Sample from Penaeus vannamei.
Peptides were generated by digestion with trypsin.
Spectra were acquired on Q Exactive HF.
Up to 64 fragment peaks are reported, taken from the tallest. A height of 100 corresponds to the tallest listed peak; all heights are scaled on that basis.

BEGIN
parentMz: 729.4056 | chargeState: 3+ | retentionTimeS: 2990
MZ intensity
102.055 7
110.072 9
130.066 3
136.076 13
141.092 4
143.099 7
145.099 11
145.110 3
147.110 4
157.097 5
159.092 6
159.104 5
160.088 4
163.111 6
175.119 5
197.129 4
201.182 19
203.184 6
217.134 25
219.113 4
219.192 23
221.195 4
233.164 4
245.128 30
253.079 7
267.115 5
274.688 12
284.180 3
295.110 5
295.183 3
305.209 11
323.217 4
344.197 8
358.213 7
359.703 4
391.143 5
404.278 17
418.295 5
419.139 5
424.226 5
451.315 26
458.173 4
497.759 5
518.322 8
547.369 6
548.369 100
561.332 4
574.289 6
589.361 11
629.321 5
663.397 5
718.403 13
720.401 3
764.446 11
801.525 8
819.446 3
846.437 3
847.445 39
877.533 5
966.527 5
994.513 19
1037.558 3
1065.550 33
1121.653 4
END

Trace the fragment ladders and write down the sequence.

Precursor m/z 729.4056 at 3+ works out to 2185.195 Da neutral mass.

Stepping through the y ions from the C-terminus, beginning from water plus a proton (19.018):
y1 451.315: +432.297 = K(+304.21)
y2 548.369: +97.054 = P
y3 663.397: +115.028 = D
y4 764.446: +101.049 = T
y5 877.533: +113.087 = L/I
y7 1121.653: +244.120 = maybe F + P, or L/I + M; order not shown
Step from the last y ion to MH+: 1064.55 = a gap (residues unknown)

b series, read from the N-terminus, beginning at a proton (1.007):
b1 404.278: +403.271 = V with the terminal +304.21
b2 518.322: +114.044 = N
b3 589.361: +71.039 = A
b4 718.403: +129.042 = E
b5 847.445: +129.042 = E
b6 994.513: +147.068 = F
b7 1065.550: +71.037 = A

Putting the steps together: [iTRAQ8plex]-VNAEEFA{244.120}LTDPK[iTRAQ8plex]. This is not a full sequence. Mass does not tell L from I, so L stands for either.

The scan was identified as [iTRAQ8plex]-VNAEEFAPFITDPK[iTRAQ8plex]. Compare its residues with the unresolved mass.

Gap 244.120 -> PF (244.121)
Total: 2185.188 Da calculated, 2185.195 Da from the precursor.

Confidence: 99%
Peak identities: {"imm E": 102.055, "int PF-CO": 217.134, "int FA": 219.113, "int PF": 245.128, "y2²⁺": 274.688, "tag ion": 305.209, "int PFI": 358.213, "b1": 404.278, "y1": 451.315, "b2": 518.322, "y2": 548.369, "y7²⁺": 561.332, "int PFITD": 574.289, "b3": 589.361, "y3": 663.397, "b4": 718.403, "y4": 764.446, "a5": 819.446, "b5": 847.445, "y5": 877.533, "b6": 994.513, "a7": 1037.558, "b7": 1065.550, "y7": 1121.653}